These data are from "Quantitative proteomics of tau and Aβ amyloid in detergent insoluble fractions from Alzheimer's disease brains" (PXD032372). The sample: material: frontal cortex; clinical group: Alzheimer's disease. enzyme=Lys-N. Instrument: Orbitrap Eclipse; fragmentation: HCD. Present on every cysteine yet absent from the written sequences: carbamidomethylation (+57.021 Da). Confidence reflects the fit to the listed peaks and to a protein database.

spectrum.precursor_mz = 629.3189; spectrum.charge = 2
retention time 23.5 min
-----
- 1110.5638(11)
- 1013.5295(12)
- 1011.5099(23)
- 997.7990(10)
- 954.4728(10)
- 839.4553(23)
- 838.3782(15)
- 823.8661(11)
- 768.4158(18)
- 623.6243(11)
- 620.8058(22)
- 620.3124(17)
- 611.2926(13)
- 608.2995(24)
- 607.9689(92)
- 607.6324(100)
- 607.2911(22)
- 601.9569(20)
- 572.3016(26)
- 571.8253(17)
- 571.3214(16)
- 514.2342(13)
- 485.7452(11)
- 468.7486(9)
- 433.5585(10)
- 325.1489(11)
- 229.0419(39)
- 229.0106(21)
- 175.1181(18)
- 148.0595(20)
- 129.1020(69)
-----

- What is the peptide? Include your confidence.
  KKDEAPVADGVE (99%)

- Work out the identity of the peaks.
  - 572.30: b5
- 839.46: b8
- 1011.51: b10
- 620.81: prec-NH3^2
- 148.06: y1
- 768.42: b7
- 620.31: prec-H2O^2
- 1110.56: b11
- 954.47: b9
- 468.75: b9-H2O^2

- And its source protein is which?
  Neuromodulin (GAP43, P17677), residues 68 to 79.

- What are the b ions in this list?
  b5, b7, b8, b9, b10 and b11.

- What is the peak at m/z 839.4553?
  You are looking at b8 at m/z 839.4553, which corresponds to the first 8 residues (KKDEAPVA), charge 1+.

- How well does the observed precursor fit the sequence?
  Since the calculated m/z is 629.3197, the error works out to -1.3 ppm.